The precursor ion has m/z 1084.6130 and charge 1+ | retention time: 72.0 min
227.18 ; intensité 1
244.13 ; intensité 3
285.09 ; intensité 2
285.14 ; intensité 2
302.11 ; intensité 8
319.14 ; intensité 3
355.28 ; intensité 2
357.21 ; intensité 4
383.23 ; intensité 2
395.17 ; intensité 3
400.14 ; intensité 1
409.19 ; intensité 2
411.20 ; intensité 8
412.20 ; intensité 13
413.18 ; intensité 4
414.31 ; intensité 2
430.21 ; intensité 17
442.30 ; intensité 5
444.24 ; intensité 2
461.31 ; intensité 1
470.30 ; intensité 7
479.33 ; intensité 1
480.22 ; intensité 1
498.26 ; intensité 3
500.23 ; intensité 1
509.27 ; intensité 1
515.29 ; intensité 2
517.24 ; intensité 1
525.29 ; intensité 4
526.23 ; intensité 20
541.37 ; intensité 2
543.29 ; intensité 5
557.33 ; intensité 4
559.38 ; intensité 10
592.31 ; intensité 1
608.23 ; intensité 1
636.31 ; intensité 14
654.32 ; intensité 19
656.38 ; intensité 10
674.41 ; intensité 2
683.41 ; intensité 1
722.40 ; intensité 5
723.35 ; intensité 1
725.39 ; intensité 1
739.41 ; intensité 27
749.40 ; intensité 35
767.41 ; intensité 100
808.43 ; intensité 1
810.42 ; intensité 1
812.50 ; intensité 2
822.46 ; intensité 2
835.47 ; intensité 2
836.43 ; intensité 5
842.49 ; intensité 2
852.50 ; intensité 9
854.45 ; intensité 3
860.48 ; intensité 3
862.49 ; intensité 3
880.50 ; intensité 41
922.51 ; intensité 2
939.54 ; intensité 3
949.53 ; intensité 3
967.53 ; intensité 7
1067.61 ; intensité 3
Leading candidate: [-17.0265]-QIWDKILSV [99%]
Chemical formula: C52H81N11O14
Theoretical neutral mass: 1083.5964 Da
Precursor mass error: +8.6 ppm
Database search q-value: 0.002
Protein: Dehydrogenase/reductase SDR family member 2, mitochondrial (DHRS2, Q13268)
Protein positions: 136-144
Matched peaks:
559.38 y_5
674.41 y_6
860.48 y_7
411.20 b_3
526.23 b_4
654.32 b_5
767.41 b_6
880.50 b_7
967.53 b_8
541.37 y_5-18
842.49 y_7-18
636.31 b_5-18
749.40 b_6-18
862.49 b_7-18
949.53 b_8-18
739.41 a_6
852.50 a_7
939.54 a_8
227.18 internal-IL
302.11 internal-WD
357.21 internal-DKI
430.21 internal-WDK
442.30 internal-KILS
470.30 internal-DKIL
543.29 internal-IWDK

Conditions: The biological source of the sample is Homo sapiens. Conditions of this sample: material: pancreatic islets; clinical group: non-diabetic donor; treatment: none (untreated); extract: HLA class I-bound peptides (W6/32 immunoprecipitation). The peptides were not produced by a protease digestion step. The instrument in this experiment was timsTOF SCP.